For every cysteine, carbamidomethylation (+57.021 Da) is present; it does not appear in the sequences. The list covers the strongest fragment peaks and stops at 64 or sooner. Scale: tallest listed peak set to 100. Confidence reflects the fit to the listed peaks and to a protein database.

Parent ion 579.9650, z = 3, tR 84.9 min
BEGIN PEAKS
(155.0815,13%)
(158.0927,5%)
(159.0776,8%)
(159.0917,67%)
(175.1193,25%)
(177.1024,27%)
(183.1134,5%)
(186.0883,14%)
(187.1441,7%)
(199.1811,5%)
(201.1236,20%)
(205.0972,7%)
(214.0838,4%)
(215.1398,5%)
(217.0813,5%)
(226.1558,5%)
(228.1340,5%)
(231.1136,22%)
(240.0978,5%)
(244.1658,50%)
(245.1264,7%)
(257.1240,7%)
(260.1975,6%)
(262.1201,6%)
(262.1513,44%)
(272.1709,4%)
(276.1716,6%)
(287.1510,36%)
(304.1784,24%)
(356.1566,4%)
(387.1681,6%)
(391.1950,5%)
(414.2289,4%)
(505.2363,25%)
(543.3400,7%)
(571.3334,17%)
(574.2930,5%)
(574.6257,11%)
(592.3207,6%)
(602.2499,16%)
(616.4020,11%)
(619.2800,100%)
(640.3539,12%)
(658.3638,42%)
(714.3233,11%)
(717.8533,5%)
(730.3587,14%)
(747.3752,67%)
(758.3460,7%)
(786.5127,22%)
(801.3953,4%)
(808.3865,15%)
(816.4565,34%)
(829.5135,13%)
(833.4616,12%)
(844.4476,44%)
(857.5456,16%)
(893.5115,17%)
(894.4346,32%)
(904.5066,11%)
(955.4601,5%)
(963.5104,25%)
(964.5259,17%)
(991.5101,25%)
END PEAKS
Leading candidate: FRPGLSWFKNNESR, confident
Modified residues: none
Molecular formula: C79H116N24O21
Calculated monoisotopic mass: 1736.8747 Da
Mass error: -0.9 ppm
Intensity explained: 64%
Bonds covered: 10 of 13
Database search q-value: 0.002
Precursor neutral mass: 1736.873 Da
Stretches of unproven order: F1-R2, P3-L5
Assignments: 619.2800 [y5], 747.3752 [y6], 159.0917 [imm. W], 844.4476 [b7], 262.1513 [y2], 658.3638 [b6], 287.1510 [b2-NH3], 816.4565 [a7], 894.4346 [y7], 505.2363 [y4], 175.1193 [y1], 991.5101 [b8], 304.1784 [b2], 201.1236 [int LS], 571.3334 [b5], 602.2499 [y5-NH3], 730.3587 [y6-NH3], 155.0815 [int PG], 640.3539 [b6-H2O], 543.3400 [a5], 245.1264 [y2-NH3], 276.1716 [int FK], 183.1134 [int LS-H2O], 574.2930 [prec-NH3+++], 217.0813 [int ES], 158.0927 [y1-NH3], 391.1950 [y3], 717.8533 [y12++]

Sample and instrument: Cleaved with trypsin. Acquired on Q Exactive with HCD.